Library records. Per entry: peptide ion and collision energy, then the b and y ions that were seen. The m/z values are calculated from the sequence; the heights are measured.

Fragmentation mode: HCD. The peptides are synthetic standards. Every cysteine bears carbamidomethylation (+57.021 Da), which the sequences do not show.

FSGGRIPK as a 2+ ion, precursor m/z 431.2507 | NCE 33
m/z 714.426 int 999 ann y7
m/z 627.394 int 739 ann y6
m/z 618.336 int 70 ann b6
m/z 570.372 int 60 ann y5
m/z 505.252 int 110 ann b5
m/z 357.716 int 210 ann y7++
m/z 357.250 int 10 ann y3
m/z 314.200 int 40 ann y6++
m/z 309.672 int 10 ann b6++
m/z 244.166 int 160 ann y2
m/z 235.108 int 100 ann b2
m/z 147.113 int 50 ann y1

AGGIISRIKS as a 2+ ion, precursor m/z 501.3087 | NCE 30
m/z 930.573 int 50 ann y9
m/z 896.568 int 20 ann b9
m/z 873.552 int 80 ann y8
m/z 816.530 int 50 ann y7
m/z 768.473 int 170 ann b8
m/z 703.446 int 999 ann y6
m/z 655.389 int 90 ann b7
m/z 590.362 int 519 ann y5
m/z 503.330 int 60 ann y4
m/z 465.790 int 270 ann y9++
m/z 448.787 int 40 ann b9++
m/z 437.279 int 230 ann y8++
m/z 412.255 int 50 ann b5
m/z 408.769 int 70 ann y7++
m/z 352.227 int 100 ann y6++
m/z 328.198 int 20 ann b7++
m/z 299.171 int 360 ann b4
m/z 234.145 int 120 ann y2
m/z 186.087 int 160 ann b3
m/z 129.066 int 100 ann b2
m/z 106.050 int 170 ann y1

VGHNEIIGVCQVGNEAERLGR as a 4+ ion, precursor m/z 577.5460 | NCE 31
m/z 1079.530 int 20 ann b10
m/z 919.500 int 120 ann b9
m/z 829.426 int 60 ann y15++
m/z 820.431 int 290 ann b8
m/z 772.884 int 420 ann y14++
m/z 763.410 int 110 ann b7
m/z 744.373 int 100 ann y13++
m/z 694.839 int 999 ann y12++
m/z 650.326 int 270 ann b6
m/z 614.823 int 589 ann y11++
m/z 604.298 int 20 ann b11++
m/z 550.794 int 579 ann y10++
m/z 540.269 int 10 ann b10++
m/z 537.242 int 120 ann b5
m/z 501.260 int 709 ann y9++
m/z 472.749 int 40 ann y8++
m/z 463.561 int 110 ann y12+++
m/z 460.253 int 20 ann b9++
m/z 415.728 int 20 ann y7++
m/z 410.719 int 30 ann b8++
m/z 408.199 int 20 ann b4
m/z 351.206 int 30 ann y6++
m/z 345.224 int 20 ann y3
m/z 325.666 int 10 ann b6++
m/z 294.156 int 20 ann b3
m/z 232.140 int 20 ann y2
m/z 175.119 int 40 ann y1
m/z 157.097 int 20 ann b2

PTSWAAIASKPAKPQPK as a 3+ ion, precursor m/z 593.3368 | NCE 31
m/z 1235.747 int 50 ann y12
m/z 1164.710 int 70 ann y11
m/z 1051.626 int 230 ann y10
m/z 980.589 int 160 ann y9
m/z 893.557 int 60 ann y8
m/z 885.446 int 40 ann b9
m/z 840.975 int 569 ann y16++
m/z 798.414 int 60 ann b8
m/z 790.451 int 779 ann y15++
m/z 767.922 int 50 ann b15++
m/z 765.462 int 999 ann y7
m/z 746.935 int 240 ann y14++
m/z 727.377 int 90 ann b7
m/z 668.409 int 120 ann y6
m/z 653.896 int 340 ann y13++
m/z 618.377 int 210 ann y12++
m/z 614.293 int 190 ann b6
m/z 597.372 int 50 ann y5
m/z 582.859 int 120 ann y11++
m/z 543.256 int 80 ann b5
m/z 526.317 int 90 ann y10++
m/z 490.798 int 50 ann y9++
m/z 472.219 int 60 ann b4
m/z 469.277 int 320 ann y4
m/z 447.282 int 30 ann y8++
m/z 383.235 int 300 ann y7++
m/z 286.140 int 120 ann b3
m/z 244.166 int 480 ann y2
m/z 199.108 int 370 ann b2
m/z 147.113 int 290 ann y1

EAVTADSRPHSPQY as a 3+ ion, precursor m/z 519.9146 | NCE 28
m/z 1086.496 int 10 ann y9
m/z 728.336 int 20 ann y6
m/z 714.847 int 40 ann y13++
m/z 688.831 int 30 ann b13++
m/z 679.328 int 260 ann y12++
m/z 629.794 int 999 ann y11++
m/z 624.802 int 30 ann b12++
m/z 579.270 int 380 ann y10++
m/z 543.752 int 140 ann y9++
m/z 494.225 int 60 ann y4
m/z 486.238 int 170 ann y8++
m/z 407.193 int 200 ann y3
m/z 310.140 int 20 ann y2
m/z 300.155 int 30 ann b3
m/z 201.087 int 140 ann b2
m/z 182.081 int 290 ann y1

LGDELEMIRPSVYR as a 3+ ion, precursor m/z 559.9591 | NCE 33
m/z 782.893 int 999 ann y13++
m/z 754.382 int 350 ann y12++
m/z 696.869 int 240 ann y11++
m/z 632.348 int 230 ann y10++
m/z 621.336 int 50 ann y5
m/z 575.805 int 180 ann y9++
m/z 511.284 int 120 ann y8++
m/z 445.764 int 20 ann y7++
m/z 415.182 int 20 ann b4
m/z 389.222 int 20 ann y6++
m/z 286.140 int 50 ann b3
m/z 175.119 int 90 ann y1
m/z 171.113 int 100 ann b2

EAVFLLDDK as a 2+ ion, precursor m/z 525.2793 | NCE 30
m/z 920.509 int 40 ann y8
m/z 849.472 int 290 ann y7
m/z 750.403 int 999 ann y6
m/z 603.335 int 759 ann y5
m/z 490.251 int 589 ann y4
m/z 447.224 int 30 ann b4
m/z 425.239 int 30 ann y7++
m/z 377.167 int 310 ann y3
m/z 375.705 int 100 ann y6++
m/z 300.155 int 90 ann b3
m/z 262.140 int 270 ann y2
m/z 201.087 int 330 ann b2
m/z 147.113 int 240 ann y1

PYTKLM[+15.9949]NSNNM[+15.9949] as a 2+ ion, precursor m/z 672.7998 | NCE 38
m/z 1084.476 int 110 ann y9
m/z 1065.503 int 90 ann b9
m/z 951.460 int 80 ann b8
m/z 864.428 int 90 ann b7
m/z 750.385 int 150 ann b6
m/z 603.350 int 340 ann b5
m/z 595.214 int 30 ann y5
m/z 533.255 int 50 ann b9++
m/z 490.266 int 420 ann b4
m/z 481.171 int 50 ann y4
m/z 476.234 int 50 ann b8++
m/z 394.139 int 90 ann y3
m/z 375.696 int 20 ann b6++
m/z 362.171 int 490 ann b3
m/z 280.096 int 619 ann y2
m/z 261.123 int 969 ann b2
m/z 166.053 int 999 ann y1

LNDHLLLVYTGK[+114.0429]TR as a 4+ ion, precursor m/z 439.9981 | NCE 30
m/z 938.505 int 60 ann y7
m/z 918.541 int 160 ann b8
m/z 839.437 int 440 ann y6
m/z 819.472 int 380 ann b7
m/z 706.388 int 739 ann b6
m/z 676.374 int 889 ann y5
m/z 593.304 int 490 ann b5
m/z 575.326 int 999 ann y4
m/z 548.634 int 20 ann y13+++
m/z 528.291 int 10 ann b13+++
m/z 518.305 int 340 ann y3
m/z 510.619 int 40 ann y12+++
m/z 480.220 int 220 ann b4
m/z 469.756 int 20 ann y7++
m/z 459.774 int 20 ann b8++
m/z 420.222 int 90 ann y6++
m/z 410.240 int 20 ann b7++
m/z 353.698 int 30 ann b6++
m/z 338.690 int 150 ann y5++
m/z 297.156 int 30 ann b5++
m/z 288.167 int 30 ann y4++
m/z 276.167 int 230 ann y2
m/z 259.656 int 100 ann y3++
m/z 240.614 int 20 ann b4++
m/z 228.134 int 40 ann b2
m/z 175.119 int 80 ann y1

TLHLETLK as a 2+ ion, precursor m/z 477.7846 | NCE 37
m/z 853.514 int 10 ann y7
m/z 740.430 int 360 ann y6
m/z 695.372 int 70 ann b6
m/z 603.371 int 500 ann y5
m/z 594.325 int 300 ann b5
m/z 490.287 int 310 ann y4
m/z 465.282 int 130 ann b4
m/z 427.261 int 80 ann y7++
m/z 370.719 int 999 ann y6++
m/z 361.245 int 240 ann y3
m/z 352.198 int 609 ann b3
m/z 260.197 int 200 ann y2
m/z 215.139 int 140 ann b2
m/z 147.113 int 699 ann y1

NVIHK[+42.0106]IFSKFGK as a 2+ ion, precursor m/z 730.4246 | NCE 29
m/z 1246.731 int 330 ann y10
m/z 1133.647 int 659 ann y9
m/z 1109.647 int 160 ann b9
m/z 996.588 int 460 ann y8
m/z 826.482 int 310 ann y7
m/z 713.398 int 350 ann y6
m/z 673.403 int 110 ann y11++
m/z 657.372 int 110 ann b11++
m/z 634.367 int 180 ann b5
m/z 623.869 int 999 ann y10++
m/z 567.327 int 629 ann y9++
m/z 464.262 int 220 ann b4
m/z 351.203 int 170 ann y3
m/z 327.203 int 100 ann b3
m/z 214.119 int 609 ann b2
m/z 204.134 int 190 ann y2
m/z 147.113 int 320 ann y1